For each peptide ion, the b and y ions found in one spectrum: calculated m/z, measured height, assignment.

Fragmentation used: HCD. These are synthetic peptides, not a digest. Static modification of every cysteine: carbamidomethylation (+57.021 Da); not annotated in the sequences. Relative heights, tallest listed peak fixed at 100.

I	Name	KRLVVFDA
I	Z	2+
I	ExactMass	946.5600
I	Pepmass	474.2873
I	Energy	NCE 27
205.082/46 y2
298.716/8 b5^2
352.150/15 y3
372.250/15 b6^2
398.287/2 b3
429.763/100 b7^2
451.219/2 y4
497.356/20 b4
596.424/54 b5
743.493/52 b6
819.472/3 y7
858.520/18 b7

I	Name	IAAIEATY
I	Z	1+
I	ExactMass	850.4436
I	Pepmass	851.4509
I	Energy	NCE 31
182.081/6 y1
185.128/50 b2
256.166/100 b3
283.129/17 y2
354.166/2 y3
369.250/11 b4
483.209/2 y4
498.292/9 b5
569.329/4 b6
670.377/3 b7

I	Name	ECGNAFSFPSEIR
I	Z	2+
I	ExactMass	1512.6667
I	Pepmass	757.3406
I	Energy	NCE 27
175.119/12 y1
288.203/14 y2
290.081/17 b2
461.145/4 b4
532.182/11 b5
601.330/98 y5
679.250/3 b6
748.399/42 y6
835.431/100 y7
982.499/84 y8
1053.536/30 y9
1167.579/10 y10
1224.601/28 y11

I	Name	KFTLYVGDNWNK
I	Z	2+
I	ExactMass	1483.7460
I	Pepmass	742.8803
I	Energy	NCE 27
147.113/21 y1
261.156/43 y2
276.171/50 b2
377.218/21 b3
447.235/14 y3
490.302/29 b4
561.278/43 y4
653.366/29 b5
676.305/14 y5
733.326/100 y6
752.434/43 b6
832.395/71 y7
924.483/21 b8
995.458/79 y8
1038.526/14 b9
1108.542/36 y9
1209.590/79 y10
1224.605/14 b10
1338.648/14 b11
1356.658/43 y11

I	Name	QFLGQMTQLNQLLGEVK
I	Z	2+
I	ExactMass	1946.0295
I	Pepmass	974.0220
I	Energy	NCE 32
147.113/31 y1
246.181/54 y2
276.134/82 b2
375.224/16 y3
389.218/57 b3
432.245/82 y4
446.240/34 b4
545.329/55 y5
574.298/20 b5
658.413/28 y6
705.339/13 b6
786.472/21 y7
900.515/67 y8
934.445/12 b8
1013.599/52 y9
1141.658/43 y10
1242.705/100 y11
1373.746/71 y12
1558.826/64 y14
1671.910/29 y15

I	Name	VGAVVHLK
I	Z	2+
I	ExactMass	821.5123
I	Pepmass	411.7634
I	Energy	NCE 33
147.113/14 y1
157.097/50 b2
228.134/33 b3
260.197/16 y2
298.200/5 y5^2
327.203/9 b4
333.719/4 y6^2
362.229/5 y7^2
397.256/70 y3
496.324/45 y4
563.330/2 b6
595.393/26 y5
666.430/23 y6
723.451/100 y7

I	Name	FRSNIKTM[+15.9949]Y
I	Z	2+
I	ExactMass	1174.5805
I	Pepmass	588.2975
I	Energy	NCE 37
182.081/14 y1
304.177/10 b2
329.117/19 y2
373.719/3 b6^2
391.209/2 b3
424.243/30 b7^2
430.164/6 y3
497.761/6 b8^2
505.252/31 b4
558.259/5 y4
618.336/52 b5
746.431/100 b6
847.478/8 b7

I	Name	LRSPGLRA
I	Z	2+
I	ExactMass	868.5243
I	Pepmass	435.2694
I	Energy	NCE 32
257.161/8 y5^2
270.192/19 b2
357.224/14 b3
378.727/19 y7^2
390.746/40 b7^2
416.262/6 y4
511.299/46 b5
513.314/60 y5
600.346/100 y6
624.383/40 b6

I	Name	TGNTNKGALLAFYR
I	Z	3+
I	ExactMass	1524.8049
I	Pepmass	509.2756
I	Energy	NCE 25
159.076/9 b2
175.119/3 y1
273.119/2 b3
278.648/5 y4^2
335.190/10 y5^2
338.182/9 y2
372.685/5 b8^2
374.167/2 b4
391.732/2 y6^2
429.227/10 b9^2
485.251/43 y3
485.769/7 b10^2
488.210/2 b5
521.288/4 b11^2
556.288/100 y4
576.830/6 y10^2
616.305/2 b6
627.354/11 y11^2
669.372/46 y5
673.326/3 b7
676.354/2 b13^2
684.375/30 y12^2
712.886/21 y13^2
744.363/32 b8
782.456/8 y6
857.448/49 b9
910.515/4 y8
970.532/5 b10
1041.569/2 b11